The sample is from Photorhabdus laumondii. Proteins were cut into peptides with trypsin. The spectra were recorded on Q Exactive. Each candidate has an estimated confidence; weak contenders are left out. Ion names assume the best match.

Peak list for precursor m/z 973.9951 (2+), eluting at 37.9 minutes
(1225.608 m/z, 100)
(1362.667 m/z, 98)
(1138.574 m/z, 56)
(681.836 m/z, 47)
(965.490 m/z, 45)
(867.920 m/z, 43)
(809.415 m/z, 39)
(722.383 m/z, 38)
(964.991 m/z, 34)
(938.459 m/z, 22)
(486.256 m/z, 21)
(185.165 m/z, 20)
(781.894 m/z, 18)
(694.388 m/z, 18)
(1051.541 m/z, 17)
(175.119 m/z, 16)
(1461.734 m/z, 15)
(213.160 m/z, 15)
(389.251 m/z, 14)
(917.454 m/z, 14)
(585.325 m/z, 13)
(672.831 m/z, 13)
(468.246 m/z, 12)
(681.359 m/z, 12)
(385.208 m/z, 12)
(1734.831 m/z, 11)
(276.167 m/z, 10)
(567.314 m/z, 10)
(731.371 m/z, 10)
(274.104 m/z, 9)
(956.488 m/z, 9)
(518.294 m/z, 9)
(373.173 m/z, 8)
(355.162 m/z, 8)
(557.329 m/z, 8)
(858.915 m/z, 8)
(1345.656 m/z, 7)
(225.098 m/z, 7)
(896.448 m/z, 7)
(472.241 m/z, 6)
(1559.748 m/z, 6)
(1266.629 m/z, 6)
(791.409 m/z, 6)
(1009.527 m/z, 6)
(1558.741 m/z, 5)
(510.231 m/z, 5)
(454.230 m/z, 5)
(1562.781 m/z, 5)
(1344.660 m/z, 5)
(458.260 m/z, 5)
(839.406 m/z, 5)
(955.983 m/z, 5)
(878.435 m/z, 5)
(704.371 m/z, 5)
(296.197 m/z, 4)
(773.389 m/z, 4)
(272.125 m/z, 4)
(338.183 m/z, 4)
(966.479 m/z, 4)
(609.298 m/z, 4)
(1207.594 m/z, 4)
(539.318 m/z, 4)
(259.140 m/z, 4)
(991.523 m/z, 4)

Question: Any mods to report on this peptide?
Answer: No, there is none to report.

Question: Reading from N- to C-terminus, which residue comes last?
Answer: Arginine [R].

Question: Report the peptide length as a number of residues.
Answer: Length: 17 residues.

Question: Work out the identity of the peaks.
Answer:
y1 +R	175.119
y2 +T	276.167
y3 +I	389.251
y4 +E	518.294
y5 +Y	681.359
y7 +EQ	938.459
y8 +L	1051.541
y10 +SS	1225.608
y11 +H	1362.667
y11²⁺	681.836
y12 +V	1461.734
y12²⁺	731.371
y13 +T	1562.781
y13²⁺	781.894
y14²⁺ +D	839.406
y15 +G	1734.831
y15²⁺	867.920
y16²⁺ +V	917.454
b2 +LV	213.160
b4 +GD	385.208
b5 +T	486.256
b6 +V	585.325
b7 +H	722.383
b8 +S	809.415
b9 +S	896.448
b10 +L	1009.527
b11 +E	1138.574
b12 +Q	1266.629
b14 +YE	1558.741
y2-NH3	259.140
y10-H2O	1207.594
y11-H2O	1344.660
y11-H2O²⁺	672.831
y13-NH3²⁺	773.389
y15-H2O²⁺	858.915
b5-H2O	468.246
b6-H2O	567.314
b7-H2O	704.371
b8-H2O	791.409
b9-H2O	878.435
b10-H2O	991.523
a2	185.165
a5	458.260
a6	557.329
a7	694.388
p-H2O²⁺	964.991
p-NH3²⁺	965.490
internal HS	225.098
internal VGD	272.125
internal GDT	274.104
internal TVH	338.183
internal VGDT	373.173
y11-H2O iso1	1345.656
b14 iso1	1559.748

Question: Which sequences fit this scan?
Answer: LVGDTVHSSLEQYEITR
Probability correct: 99%
Lower-ranked matches: none in contention

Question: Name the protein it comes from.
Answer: Glycerol dehydrogenase (GPY51_23010, A0A6L9JRX2), residues 43 to 59.

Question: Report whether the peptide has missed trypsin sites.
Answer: Missed cleavages: none.

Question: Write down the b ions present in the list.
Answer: b2, b4, b5, b6, b7, b8, b9, b10, b11, b12 and b14.